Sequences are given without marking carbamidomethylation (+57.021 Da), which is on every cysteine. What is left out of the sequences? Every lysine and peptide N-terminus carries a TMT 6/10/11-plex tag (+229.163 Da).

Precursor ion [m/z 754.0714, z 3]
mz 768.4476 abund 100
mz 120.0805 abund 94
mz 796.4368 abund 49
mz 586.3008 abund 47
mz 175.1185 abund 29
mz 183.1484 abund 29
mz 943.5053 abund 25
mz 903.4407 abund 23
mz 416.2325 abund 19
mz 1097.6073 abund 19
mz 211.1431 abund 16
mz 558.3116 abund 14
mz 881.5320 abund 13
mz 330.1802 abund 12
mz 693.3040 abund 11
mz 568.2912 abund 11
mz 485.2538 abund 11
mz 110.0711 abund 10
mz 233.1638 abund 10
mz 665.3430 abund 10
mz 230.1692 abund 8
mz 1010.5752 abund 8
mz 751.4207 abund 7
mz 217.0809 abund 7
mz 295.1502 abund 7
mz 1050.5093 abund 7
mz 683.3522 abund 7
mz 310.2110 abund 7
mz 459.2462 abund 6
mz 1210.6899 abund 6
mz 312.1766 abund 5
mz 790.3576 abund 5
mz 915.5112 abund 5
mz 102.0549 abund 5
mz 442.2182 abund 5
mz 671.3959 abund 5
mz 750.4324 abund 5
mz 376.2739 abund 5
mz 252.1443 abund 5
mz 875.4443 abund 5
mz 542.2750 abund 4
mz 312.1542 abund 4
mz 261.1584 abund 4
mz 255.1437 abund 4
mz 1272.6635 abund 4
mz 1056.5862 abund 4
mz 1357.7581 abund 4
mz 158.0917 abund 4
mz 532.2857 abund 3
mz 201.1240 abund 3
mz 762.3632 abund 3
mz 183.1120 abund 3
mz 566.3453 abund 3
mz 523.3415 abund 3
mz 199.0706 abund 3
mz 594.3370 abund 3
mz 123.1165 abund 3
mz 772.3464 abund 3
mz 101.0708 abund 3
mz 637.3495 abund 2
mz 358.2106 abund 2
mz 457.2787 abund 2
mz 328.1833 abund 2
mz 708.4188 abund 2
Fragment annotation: 175.1185 (y1) | 312.1766 (y2) | 459.2462 (y3) | 558.3116 (y4) | 671.3959 (y5) | 768.4476 (y6) | 881.5320 (y7) | 1010.5752 (y8) | 1097.6073 (y9) | 1210.6899 (y10) | 1357.7581 (y11) | 416.2325 (b2) | 790.3576 (b5) | 903.4407 (b6) | 1050.5093 (b7) | 158.0917 (y1-NH3) | 295.1502 (y2-NH3) | 442.2182 (y3-NH3) | 751.4207 (y6-NH3) | 772.3464 (b5-H2O) | 762.3632 (a5) | 875.4443 (a6) | 183.1120 (int LS-H2O) | 183.1484 (int IP-CO) | 199.0706 (int SE-H2O) | 201.1240 (int LS) | 211.1431 (int IP) | 217.0809 (int SE) | 233.1638 (int IF-CO) | 261.1584 (int IF) | 310.2110 (int PLV) | 328.1833 (int TP(ox)I) | 457.2787 (int PLVF) | 594.3370 (int PLVFH) | 102.0549 (imm(E)) | 110.0711 (imm(H)) | 120.0805 (imm(F)) | 230.1692 (intact tag)
Best candidate: ADCTP(ox)IFLSEIPLVFHR
Reliability: about even, 40%
Next best: something unlisted [about even, 60%]
Neutral mass: 2259.192 Da

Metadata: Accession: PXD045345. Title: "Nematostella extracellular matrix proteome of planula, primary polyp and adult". The material is from Nematostella vectensis. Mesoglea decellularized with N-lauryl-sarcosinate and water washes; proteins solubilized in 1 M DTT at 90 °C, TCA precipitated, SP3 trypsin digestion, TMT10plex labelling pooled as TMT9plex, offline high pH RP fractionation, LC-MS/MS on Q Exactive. Experimental condition: material: decellularized mesoglea (extracellular matrix). Protease used: trypsin. Data were collected on Q Exactive.